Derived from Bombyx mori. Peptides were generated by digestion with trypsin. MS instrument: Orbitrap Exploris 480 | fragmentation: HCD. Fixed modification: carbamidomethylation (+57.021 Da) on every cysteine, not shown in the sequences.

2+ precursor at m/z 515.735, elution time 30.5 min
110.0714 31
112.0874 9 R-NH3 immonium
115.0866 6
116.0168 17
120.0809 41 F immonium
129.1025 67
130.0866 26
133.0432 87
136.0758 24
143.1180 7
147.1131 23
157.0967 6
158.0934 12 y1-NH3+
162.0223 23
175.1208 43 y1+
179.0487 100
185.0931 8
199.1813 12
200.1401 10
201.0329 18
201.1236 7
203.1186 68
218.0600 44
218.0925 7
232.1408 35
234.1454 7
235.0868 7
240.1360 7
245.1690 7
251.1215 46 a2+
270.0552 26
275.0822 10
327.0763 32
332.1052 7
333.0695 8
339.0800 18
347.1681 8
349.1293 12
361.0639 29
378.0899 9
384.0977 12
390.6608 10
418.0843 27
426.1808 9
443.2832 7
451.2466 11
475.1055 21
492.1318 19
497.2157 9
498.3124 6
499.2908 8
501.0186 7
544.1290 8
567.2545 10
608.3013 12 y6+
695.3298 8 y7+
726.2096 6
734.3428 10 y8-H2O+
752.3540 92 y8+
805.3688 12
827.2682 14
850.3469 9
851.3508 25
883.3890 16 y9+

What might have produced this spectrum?
FMGSGTSTSR
How sure: 0.99
Other contenders: nothing close

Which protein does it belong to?
Glutathione synthetase (A0A8R2AI83), residues 336 to 345 (shared; other genes: 1).

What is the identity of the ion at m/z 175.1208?
The peak at m/z 175.1208 is the ion y1+, which here means the last residue (R), charge 1+.